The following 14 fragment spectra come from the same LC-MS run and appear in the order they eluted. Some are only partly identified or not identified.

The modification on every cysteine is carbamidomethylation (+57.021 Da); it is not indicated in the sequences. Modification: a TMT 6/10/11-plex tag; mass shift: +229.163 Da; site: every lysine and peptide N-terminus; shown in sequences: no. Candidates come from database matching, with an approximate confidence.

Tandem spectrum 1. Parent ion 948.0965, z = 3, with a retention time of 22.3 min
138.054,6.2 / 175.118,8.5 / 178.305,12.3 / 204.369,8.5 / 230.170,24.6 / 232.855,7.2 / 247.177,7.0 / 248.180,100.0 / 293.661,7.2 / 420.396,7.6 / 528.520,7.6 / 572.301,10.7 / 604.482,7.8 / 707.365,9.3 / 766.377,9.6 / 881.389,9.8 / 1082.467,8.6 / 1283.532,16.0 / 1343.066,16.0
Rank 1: not identified

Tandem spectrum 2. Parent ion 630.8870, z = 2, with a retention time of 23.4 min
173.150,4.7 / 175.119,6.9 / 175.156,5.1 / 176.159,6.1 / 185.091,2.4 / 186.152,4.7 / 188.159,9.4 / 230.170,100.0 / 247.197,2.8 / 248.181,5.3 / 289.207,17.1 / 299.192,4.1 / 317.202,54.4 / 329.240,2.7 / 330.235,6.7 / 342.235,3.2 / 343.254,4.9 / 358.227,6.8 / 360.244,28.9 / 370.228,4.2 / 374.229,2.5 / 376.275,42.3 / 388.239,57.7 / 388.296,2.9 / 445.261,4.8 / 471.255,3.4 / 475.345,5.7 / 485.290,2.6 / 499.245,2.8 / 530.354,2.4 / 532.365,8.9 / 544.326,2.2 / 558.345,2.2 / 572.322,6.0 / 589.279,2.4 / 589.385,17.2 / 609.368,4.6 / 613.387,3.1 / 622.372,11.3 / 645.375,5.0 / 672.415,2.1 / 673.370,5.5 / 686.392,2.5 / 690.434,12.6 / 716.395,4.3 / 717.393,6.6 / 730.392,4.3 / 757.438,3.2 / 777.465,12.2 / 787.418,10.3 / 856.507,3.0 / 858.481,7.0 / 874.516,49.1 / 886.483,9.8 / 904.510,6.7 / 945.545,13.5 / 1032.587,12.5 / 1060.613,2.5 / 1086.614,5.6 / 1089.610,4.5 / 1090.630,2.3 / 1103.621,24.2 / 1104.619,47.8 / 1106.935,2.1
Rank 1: unidentified
Part of the spectrum fits: SAPSTGGVK/2 at m/z 631.38, with y1 376.275, b2 388.239, y2 475.345, b3 485.290, y3 532.365, b4 572.322, y4 589.385, b5 673.370, y5 690.434, b6 730.392, y6 777.465, b7 787.418, y7 874.516, b8 886.483

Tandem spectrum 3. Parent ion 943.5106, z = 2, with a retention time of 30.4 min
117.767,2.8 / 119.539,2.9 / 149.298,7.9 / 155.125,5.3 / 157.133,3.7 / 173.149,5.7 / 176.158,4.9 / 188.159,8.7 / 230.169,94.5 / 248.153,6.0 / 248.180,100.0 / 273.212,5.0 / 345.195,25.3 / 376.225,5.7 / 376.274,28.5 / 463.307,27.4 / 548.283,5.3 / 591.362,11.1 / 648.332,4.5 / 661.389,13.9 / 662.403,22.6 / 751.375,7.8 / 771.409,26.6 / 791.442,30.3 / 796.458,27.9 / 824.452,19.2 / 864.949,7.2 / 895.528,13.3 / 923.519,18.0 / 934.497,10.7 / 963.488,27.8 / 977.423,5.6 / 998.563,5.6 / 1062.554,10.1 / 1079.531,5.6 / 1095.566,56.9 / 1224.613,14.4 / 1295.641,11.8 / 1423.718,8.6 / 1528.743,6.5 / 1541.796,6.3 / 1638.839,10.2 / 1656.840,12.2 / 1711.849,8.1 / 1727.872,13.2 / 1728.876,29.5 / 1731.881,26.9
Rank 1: no peptide assigned

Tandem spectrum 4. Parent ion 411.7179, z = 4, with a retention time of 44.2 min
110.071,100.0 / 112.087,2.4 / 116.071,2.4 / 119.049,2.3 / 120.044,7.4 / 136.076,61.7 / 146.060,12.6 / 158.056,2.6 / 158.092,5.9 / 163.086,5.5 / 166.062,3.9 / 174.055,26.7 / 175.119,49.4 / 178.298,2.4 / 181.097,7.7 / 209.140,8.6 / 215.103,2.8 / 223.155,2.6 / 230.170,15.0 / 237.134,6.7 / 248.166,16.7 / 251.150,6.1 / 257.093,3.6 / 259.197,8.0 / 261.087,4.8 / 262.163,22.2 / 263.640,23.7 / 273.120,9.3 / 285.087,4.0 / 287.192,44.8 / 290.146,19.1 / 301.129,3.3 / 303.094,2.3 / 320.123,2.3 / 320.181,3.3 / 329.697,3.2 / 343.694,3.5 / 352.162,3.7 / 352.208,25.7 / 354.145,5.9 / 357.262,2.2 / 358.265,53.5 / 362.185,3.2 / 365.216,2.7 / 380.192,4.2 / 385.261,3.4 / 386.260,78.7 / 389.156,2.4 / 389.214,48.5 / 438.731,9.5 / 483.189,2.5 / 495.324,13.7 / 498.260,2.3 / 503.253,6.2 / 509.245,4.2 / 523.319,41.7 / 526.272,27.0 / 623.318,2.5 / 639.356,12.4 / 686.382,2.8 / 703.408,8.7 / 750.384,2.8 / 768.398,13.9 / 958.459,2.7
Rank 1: none found

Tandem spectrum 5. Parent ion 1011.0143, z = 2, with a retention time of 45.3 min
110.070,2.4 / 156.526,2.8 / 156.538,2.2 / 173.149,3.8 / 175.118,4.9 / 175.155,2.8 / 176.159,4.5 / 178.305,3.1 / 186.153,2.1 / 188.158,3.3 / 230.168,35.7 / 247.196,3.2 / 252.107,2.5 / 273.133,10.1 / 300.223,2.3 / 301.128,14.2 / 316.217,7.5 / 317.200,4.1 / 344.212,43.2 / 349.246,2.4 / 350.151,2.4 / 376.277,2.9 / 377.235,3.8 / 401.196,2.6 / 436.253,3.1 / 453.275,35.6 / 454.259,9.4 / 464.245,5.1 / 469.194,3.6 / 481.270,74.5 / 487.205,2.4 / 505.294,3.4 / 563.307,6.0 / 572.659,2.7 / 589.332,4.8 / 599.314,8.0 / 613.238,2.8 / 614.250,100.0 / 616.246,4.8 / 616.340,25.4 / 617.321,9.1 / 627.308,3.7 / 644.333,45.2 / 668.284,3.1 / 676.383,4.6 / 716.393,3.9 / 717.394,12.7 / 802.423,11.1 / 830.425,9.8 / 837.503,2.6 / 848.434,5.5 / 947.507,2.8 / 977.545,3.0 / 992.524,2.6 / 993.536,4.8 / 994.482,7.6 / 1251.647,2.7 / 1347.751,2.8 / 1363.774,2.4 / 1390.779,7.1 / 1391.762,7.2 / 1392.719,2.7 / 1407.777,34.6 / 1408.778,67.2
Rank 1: unidentified

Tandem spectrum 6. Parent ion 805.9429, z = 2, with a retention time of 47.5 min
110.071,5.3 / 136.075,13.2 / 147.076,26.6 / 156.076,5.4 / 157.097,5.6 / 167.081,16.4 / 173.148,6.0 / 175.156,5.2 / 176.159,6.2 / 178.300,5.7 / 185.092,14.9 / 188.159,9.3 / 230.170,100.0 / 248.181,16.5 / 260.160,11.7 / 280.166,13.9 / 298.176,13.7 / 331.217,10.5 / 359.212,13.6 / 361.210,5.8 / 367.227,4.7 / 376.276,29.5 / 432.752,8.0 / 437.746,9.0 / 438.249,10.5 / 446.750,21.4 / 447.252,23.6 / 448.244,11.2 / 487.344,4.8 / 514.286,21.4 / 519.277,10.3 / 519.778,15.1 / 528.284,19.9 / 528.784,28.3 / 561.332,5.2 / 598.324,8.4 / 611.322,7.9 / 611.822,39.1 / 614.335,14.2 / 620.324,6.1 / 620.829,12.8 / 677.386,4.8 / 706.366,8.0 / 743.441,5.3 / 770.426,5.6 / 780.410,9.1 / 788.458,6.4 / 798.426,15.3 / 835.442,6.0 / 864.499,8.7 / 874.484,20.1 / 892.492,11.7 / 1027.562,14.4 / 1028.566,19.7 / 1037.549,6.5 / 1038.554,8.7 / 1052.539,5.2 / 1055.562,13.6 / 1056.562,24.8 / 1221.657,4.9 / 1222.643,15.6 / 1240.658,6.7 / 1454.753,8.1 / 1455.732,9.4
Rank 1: no peptide assigned

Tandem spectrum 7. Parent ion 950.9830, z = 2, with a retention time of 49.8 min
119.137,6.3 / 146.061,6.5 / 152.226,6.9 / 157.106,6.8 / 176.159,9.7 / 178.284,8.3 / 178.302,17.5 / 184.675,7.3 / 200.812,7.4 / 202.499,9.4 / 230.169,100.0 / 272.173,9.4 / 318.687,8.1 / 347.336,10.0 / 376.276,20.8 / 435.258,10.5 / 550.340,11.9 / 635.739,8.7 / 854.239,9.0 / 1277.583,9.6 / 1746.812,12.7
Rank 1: unidentified

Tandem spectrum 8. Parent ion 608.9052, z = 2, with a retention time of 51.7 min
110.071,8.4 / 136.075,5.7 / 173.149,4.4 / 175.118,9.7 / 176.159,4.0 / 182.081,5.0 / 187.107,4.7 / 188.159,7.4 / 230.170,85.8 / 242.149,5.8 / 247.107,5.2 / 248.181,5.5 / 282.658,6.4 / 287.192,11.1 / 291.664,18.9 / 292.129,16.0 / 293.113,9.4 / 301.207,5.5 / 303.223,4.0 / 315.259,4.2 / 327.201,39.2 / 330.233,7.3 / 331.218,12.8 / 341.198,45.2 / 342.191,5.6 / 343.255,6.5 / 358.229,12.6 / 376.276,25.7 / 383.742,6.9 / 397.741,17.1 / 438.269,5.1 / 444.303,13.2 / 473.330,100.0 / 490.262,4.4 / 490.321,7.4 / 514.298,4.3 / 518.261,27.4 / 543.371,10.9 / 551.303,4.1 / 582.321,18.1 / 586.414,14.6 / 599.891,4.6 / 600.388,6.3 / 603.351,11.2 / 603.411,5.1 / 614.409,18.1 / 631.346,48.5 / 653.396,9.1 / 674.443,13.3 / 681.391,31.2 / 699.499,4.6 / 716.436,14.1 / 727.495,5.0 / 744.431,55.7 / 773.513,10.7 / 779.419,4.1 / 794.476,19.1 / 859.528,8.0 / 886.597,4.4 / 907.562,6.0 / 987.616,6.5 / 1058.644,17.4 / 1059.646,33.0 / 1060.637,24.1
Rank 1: no reliable match
Part of the spectrum fits: GACLLPK/2 at m/z 608.88, with b2 358.229, y1 376.276, y2 473.330, b3 518.261, y3 586.414, b4 631.346, y4 699.499, b5 744.431, y5 859.528

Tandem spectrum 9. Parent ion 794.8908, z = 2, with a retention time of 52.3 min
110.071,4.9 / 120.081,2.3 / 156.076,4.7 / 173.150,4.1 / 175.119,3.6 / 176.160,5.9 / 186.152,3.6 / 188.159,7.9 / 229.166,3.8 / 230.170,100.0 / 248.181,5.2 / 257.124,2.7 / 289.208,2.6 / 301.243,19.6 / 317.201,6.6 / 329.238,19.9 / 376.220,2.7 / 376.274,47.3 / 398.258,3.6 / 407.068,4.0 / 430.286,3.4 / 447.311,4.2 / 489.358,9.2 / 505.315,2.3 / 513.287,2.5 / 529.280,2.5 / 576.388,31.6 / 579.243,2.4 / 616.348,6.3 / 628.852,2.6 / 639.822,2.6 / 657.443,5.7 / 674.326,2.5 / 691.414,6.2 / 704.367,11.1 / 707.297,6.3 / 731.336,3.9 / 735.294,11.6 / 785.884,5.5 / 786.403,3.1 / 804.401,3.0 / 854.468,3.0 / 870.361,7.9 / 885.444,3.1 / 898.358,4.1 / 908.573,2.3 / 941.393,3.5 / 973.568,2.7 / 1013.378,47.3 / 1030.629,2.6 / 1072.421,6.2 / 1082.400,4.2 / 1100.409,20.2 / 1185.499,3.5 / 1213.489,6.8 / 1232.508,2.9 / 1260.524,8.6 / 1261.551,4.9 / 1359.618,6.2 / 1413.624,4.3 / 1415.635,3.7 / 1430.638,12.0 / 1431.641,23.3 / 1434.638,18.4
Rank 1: no reliable match

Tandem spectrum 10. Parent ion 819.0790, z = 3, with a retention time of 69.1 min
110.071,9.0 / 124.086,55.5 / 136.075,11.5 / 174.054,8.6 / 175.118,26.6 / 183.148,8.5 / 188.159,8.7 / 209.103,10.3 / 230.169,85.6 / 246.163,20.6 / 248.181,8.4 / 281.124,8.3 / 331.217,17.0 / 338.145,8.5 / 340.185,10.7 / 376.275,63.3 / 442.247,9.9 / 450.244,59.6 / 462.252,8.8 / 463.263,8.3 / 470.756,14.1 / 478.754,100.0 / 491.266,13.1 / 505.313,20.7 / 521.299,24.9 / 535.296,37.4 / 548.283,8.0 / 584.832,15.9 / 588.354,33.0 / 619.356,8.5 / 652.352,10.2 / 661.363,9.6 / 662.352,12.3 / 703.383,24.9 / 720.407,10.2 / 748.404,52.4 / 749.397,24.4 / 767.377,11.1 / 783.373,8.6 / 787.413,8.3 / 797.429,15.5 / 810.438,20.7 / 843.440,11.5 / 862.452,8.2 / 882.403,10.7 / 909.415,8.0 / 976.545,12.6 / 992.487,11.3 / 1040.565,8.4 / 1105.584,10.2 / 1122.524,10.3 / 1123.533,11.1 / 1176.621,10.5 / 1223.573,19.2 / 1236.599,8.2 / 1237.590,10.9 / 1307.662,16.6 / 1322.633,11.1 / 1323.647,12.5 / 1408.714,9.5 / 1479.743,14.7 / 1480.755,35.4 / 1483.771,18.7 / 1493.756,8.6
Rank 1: unidentified

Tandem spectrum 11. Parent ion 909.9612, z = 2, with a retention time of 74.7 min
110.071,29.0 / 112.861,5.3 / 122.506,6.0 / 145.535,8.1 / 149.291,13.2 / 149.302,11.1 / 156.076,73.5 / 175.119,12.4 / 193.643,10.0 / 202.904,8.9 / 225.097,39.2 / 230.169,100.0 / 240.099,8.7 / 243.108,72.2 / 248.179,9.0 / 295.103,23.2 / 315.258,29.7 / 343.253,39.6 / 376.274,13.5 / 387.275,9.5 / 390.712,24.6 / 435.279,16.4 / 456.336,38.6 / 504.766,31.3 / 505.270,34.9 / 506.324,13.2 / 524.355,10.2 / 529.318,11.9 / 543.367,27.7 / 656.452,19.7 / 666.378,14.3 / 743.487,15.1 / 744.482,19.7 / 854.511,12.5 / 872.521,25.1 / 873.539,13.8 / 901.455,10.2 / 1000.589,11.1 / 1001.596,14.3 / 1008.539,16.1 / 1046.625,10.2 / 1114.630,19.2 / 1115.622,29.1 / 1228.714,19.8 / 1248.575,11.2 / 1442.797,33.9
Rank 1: none found

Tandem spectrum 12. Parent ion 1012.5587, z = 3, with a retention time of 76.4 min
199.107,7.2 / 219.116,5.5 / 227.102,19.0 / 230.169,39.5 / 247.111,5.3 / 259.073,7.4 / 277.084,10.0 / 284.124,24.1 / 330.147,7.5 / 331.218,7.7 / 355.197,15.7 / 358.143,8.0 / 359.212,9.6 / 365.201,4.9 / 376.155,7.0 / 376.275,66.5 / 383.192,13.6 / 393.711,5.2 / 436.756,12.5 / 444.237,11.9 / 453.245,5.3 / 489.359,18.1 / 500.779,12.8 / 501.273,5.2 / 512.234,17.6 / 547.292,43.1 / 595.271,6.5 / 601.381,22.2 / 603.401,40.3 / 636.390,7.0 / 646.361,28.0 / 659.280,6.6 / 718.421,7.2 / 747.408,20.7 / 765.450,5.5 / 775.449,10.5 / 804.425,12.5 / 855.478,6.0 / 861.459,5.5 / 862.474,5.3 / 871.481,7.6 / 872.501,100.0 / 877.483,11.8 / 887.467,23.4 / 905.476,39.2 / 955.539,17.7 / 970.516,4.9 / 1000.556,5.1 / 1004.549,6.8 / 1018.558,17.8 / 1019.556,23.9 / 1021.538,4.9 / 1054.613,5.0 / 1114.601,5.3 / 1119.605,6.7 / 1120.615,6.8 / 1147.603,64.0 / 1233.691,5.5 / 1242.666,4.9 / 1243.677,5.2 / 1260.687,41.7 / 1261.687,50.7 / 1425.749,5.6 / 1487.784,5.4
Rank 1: no peptide assigned

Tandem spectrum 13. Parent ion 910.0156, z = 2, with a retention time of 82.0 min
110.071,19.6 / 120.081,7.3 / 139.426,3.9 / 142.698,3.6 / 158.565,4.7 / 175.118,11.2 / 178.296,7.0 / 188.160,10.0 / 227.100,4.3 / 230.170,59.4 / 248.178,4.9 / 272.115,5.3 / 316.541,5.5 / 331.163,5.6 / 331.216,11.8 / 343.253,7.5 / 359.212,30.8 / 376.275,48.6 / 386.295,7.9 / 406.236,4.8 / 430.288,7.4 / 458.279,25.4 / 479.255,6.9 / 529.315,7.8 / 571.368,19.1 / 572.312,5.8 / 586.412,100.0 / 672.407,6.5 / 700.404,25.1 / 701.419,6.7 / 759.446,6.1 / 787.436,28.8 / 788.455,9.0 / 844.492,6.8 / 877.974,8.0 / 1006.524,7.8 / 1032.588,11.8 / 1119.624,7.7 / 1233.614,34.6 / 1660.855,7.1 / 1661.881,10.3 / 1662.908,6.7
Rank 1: EVLESPFSDPLK, 0.95
Error: -0.8 ppm
Matched intensity: 70%
Cleavages seen: 7 of 11
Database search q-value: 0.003
Source protein: Trinucleotide repeat-containing gene 18 protein (Tnrc18, Q80WC3)
Residues whose order the peaks leave open: P6-D9, P10-L11
Matched peaks:
120.081 → Imm-F
230.170 → tag ion
331.216 → a1
359.212 → b1
376.275 → y1
430.288 → a2
458.279 → b2
571.368 → b3
586.412 → y3
672.407 → a4
700.404 → b4
759.446 → a5
787.436 → b5
1032.588 → y7
1119.624 → y8
1233.614 → b9

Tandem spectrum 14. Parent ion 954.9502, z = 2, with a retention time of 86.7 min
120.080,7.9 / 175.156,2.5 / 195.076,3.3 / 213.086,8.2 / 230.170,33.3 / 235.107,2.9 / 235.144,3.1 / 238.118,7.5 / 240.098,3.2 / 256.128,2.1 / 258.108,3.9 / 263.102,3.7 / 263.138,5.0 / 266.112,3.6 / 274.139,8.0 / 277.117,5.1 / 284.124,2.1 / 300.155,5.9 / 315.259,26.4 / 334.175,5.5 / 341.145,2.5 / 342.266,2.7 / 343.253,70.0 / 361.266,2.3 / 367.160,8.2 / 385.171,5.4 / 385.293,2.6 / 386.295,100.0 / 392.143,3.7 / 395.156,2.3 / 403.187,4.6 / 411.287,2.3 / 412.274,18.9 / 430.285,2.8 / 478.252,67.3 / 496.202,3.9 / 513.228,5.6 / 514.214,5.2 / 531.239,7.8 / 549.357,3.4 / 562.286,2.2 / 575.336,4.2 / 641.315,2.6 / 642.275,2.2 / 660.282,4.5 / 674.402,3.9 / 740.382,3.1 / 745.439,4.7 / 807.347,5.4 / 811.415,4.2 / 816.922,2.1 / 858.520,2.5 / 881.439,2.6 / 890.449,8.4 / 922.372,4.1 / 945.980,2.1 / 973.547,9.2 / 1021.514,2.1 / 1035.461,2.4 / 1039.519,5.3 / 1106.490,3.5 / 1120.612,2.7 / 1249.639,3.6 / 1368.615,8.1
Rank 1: none found

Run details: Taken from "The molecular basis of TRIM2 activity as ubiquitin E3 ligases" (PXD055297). Organisms in this study: Homo sapiens and Mus musculus. Recorded for this sample: method: TMT isobaric labelling, high pH reversed-phase fractionation, nanoLC-MS/MS DDA; fraction: fraction 11. Digestion enzyme: trypsin. Fragmentation used: HCD.